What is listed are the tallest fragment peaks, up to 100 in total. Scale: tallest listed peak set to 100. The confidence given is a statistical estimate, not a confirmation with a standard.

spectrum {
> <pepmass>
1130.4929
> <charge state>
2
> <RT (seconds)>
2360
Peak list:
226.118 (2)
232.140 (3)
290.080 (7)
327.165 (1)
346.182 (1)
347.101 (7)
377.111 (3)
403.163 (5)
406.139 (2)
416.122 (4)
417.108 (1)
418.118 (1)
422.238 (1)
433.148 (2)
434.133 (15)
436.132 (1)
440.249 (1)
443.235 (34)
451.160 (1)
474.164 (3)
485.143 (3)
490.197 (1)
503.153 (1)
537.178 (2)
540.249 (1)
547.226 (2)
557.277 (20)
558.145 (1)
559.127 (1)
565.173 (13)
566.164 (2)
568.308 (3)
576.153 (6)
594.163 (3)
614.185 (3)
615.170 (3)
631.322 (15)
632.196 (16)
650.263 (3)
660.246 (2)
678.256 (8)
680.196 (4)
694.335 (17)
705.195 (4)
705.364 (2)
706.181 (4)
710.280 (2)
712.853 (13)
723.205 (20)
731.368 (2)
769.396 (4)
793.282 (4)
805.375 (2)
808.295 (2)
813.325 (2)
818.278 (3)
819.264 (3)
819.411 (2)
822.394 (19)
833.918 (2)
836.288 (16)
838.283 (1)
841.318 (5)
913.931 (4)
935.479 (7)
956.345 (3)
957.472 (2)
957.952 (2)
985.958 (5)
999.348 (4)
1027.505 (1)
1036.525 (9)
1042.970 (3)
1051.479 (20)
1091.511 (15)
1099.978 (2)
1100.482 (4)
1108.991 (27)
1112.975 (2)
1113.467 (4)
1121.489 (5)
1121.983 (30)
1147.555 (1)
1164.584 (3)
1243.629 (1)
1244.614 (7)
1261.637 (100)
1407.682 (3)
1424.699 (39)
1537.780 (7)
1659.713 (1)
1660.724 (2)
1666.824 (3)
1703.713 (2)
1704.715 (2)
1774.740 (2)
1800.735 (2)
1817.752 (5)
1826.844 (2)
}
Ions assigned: y(11) = 1261.637; y(12) = 1424.699; y(4) = 443.235; prec-17^2 = 1121.983; b(6) = 723.205; y(5) = 557.277; y(18)^2 = 1051.479; y(7) = 822.394; y(6) = 694.335; b(7) = 836.288; b(4) = 434.133; y(11)^2 = 631.322; y(12)^2 = 712.853; y(9) = 1036.525; y(13) = 1537.780; b(2) = 290.080; b(3) = 347.101; y(8) = 935.479; y(11)-17 = 1244.614; b(5)-18 = 576.153; int C(+57.02)EI = 403.163; b(15) = 1817.752; prec-18^2 = 1121.489; y(17)^2 = 985.958; y(13)^2 = 769.396; y(15)^2 = 913.931; b(8) = 999.348; b(4)-18 = 416.122; b(6)-18 = 705.195; y(10) = 1164.584; y(2) = 232.140; y(14) = 1666.824; int PQTIQ = 568.308; y(18)-17^2 = 1042.970; b(5) = 594.163; y(12)-17 = 1407.682; b(7)-18 = 818.278; int SC(+57.02)E = 377.111; y(14)^2 = 833.918; b(14) iso1 = 1704.715; a(5) = 566.164; int PQTIQH = 705.364; y(7)-17 = 805.375; b(15)-17 = 1800.735; a(7) = 808.295; a(4) = 406.139; b(14) = 1703.713; y(15) = 1826.844; int PQ = 226.118; y(11)-18 = 1243.629; int SC(+57.02)EI = 490.197; y(5)-17 = 540.249; int PQT = 327.165; int MGSC(+57.02) = 436.132; y(3) = 346.182; int PQTI = 440.249; y(10)-17 = 1147.555
Peptide matches:
1) (+43.01)-DMGSC(+57.02)EIYPQTIQHNPNGR, probability 99%
Modified residues: carbamylation on the N-terminus and carbamidomethylation on C5
Chemical formula: C92H142N30O33S2
Mass error: -3.7 ppm
Matched intensity: 76%
Measured neutral mass: 2258.971 Da
Stretches of unproven order: G18-R19

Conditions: Derived from Homo sapiens. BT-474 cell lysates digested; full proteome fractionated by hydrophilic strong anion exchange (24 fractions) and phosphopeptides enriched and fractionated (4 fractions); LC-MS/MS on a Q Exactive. Sample conditions: strain: BT-474; material: cultured breast cancer cells; extract: full proteome, hydrophilic strong anion exchange fractionation; fraction: 10. The protease here was trypsin. The spectra were recorded with HCD fragmentation.